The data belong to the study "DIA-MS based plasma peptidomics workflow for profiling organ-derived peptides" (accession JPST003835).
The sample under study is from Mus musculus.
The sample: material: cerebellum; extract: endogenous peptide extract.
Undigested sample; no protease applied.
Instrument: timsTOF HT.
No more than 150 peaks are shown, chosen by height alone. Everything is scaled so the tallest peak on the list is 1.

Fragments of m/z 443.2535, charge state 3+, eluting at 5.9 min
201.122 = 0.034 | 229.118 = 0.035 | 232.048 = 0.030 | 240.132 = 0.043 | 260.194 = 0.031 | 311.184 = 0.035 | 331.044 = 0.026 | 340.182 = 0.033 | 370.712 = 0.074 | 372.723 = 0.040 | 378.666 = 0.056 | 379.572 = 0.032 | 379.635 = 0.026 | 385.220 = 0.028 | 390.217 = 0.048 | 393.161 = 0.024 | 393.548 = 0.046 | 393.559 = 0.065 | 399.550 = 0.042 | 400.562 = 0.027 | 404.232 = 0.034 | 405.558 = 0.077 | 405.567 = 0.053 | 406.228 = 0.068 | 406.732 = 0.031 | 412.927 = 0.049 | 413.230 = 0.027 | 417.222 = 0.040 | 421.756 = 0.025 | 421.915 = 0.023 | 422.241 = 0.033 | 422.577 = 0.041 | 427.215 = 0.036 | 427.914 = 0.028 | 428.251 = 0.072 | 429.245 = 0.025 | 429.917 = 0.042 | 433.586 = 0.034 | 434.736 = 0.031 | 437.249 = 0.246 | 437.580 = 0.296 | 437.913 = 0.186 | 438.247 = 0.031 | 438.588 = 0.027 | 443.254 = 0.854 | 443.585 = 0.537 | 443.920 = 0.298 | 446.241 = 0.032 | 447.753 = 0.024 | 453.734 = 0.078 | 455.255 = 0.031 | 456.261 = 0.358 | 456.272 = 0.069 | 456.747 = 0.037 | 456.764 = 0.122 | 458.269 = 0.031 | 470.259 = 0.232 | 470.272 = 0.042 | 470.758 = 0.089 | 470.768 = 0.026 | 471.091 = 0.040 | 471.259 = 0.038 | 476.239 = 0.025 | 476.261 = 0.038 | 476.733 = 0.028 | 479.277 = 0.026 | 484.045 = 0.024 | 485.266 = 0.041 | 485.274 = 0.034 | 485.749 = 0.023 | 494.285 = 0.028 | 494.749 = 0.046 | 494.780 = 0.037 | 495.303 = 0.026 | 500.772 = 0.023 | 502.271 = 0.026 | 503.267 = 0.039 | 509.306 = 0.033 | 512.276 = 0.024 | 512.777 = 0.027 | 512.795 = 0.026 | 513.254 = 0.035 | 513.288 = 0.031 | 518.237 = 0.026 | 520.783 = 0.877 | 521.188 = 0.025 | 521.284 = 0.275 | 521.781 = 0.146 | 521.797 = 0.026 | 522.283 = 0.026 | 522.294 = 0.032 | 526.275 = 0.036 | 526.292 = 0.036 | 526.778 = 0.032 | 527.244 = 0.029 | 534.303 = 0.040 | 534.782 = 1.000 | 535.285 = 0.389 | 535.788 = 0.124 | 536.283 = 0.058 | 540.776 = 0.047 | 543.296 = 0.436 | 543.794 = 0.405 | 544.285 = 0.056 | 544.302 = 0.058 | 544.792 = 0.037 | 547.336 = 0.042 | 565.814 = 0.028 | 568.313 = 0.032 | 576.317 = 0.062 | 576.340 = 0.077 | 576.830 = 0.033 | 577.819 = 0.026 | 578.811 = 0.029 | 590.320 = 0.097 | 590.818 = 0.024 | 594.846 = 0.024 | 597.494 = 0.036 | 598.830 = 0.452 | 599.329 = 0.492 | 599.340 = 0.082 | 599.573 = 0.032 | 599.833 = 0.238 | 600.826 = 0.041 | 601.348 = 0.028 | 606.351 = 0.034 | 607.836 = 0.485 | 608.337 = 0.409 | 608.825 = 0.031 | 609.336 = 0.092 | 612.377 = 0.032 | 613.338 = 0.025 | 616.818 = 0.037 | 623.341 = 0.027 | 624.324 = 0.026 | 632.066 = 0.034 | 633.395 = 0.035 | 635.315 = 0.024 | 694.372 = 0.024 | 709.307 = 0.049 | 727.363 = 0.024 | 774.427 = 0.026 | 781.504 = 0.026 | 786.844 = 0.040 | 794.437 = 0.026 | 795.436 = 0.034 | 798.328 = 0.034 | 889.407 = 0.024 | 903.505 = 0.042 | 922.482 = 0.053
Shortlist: {"VERQARAGAEKL": "high, 99%"}
PTMs: none
Formula: C55H98N20O18
Precursor error: +1.4 ppm
Species: Mus musculus
Neutral mass: 1326.739 Da
Residues the ladder does not order: V1-E2, Q4-A5
Peak labels: 534.782 -> b10^2, 443.254 -> prec^3, 443.585 -> prec^3 iso1, 599.329 -> b11^2 iso1, 598.830 -> b11^2, 535.285 -> b10^2 iso1, 443.920 -> prec^3 iso2, 437.580 -> prec-NH3^3, 437.249 -> prec-H2O^3, 599.833 -> b11^2 iso2, 470.259 -> b9^2, 437.913 -> prec-NH3^3 iso1, 535.788 -> b10^2 iso2, 590.320 -> b11-NH3^2, 470.758 -> b9^2 iso1, 370.712 -> b6^2, 406.228 -> b7^2, 922.482 -> b9-NH3, 372.723 -> y7^2, 471.259 -> b9^2 iso2, 526.275 -> b10-NH3^2, 229.118 -> b2, 201.122 -> a2, 526.778 -> b10-NH3^2 iso1, 260.194 -> y2, 434.736 -> b8^2, 438.247 -> prec-NH3^3 iso2, 406.732 -> b7^2 iso1, 385.220 -> b3, 794.437 -> b7-NH3, 590.818 -> b11-NH3^2 iso1